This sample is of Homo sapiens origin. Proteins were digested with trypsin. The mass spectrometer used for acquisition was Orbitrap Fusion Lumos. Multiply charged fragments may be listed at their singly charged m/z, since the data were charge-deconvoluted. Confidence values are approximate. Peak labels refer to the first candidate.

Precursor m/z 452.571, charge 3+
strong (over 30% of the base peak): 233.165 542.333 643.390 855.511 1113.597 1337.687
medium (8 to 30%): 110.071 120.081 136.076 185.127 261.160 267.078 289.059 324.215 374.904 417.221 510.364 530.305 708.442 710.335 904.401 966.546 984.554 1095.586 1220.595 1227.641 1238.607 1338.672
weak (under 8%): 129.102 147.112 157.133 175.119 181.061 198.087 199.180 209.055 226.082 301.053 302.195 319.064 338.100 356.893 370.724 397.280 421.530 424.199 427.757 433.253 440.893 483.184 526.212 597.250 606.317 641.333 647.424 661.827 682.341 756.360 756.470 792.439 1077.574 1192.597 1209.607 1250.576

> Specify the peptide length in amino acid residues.
It contains 10 residues.

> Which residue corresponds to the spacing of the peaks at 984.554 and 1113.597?
The residue matching the gap of 129.043 is glutamate (E), residue mass 129.043.

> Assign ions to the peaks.
120.08 [imm(F)], 185.13 [y1], 226.08 [b2-NH3], 483.18 [b4-H2O], 542.33 [y4], 708.44 [y5], 855.51 [y6], 966.55 [y7-H2O], 984.55 [y7], 1095.59 [y8-H2O], 1113.60 [y8], 1227.64 [y9]

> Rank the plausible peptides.
QNEEFR(+10)PFIR(+10)
Estimated confidence: near certain

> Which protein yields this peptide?
Protein RER1 (RER1, O15258), residues 105 to 114.